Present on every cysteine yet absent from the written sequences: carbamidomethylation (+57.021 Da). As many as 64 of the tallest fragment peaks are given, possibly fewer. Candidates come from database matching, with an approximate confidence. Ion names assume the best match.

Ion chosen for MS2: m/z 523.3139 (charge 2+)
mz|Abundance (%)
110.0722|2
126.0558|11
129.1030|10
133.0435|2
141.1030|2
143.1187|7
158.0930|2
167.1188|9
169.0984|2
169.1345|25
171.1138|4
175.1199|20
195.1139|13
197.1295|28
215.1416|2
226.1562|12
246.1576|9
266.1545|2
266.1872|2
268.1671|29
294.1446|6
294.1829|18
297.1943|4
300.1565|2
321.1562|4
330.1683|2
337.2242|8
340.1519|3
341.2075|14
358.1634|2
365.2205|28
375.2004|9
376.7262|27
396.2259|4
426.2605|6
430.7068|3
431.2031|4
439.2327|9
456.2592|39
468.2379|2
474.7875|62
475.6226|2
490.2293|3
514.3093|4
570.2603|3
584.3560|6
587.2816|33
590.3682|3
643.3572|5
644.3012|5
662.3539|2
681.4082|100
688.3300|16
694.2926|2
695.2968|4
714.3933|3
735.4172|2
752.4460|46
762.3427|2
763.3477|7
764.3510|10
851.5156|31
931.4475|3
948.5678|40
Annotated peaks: 175.12 is y1, 456.26 is y4, 584.36 is y5, 681.41 is y6, 341.21 is y6 2+, 752.45 is y7, 376.73 is y7 2+, 851.52 is y8, 426.26 is y8 2+, 948.57 is y9, 474.79 is y9 2+, 195.11 is b2, 294.18 is b3, 365.22 is b4, 590.37 is b6, 158.09 is y1-NH3, 439.23 is y4-NH3, 735.42 is y7-NH3, 167.12 is a2, 266.19 is a3, 337.22 is a4, 514.31 is precursor-H2O 2+, 141.10 is internal AP-CO, 143.12 is internal VA-CO, 169.10 is internal AP, 169.13 is internal PV-CO, 171.11 is internal VA, 197.13 is internal PV, 226.16 is internal PK, 268.17 is internal PVA, 297.19 is internal APK
Candidate: PPVAPKPPSR [high, 99%]
Formula: C48H80N14O12
From protein: Synaptopodin 2-like protein (SYNPO2L, Q9H987)
Residues: 723-732
Order not fixed by the main ion series: P7-S9

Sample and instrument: The sample originates from Homo sapiens. Fragmentation = HCD.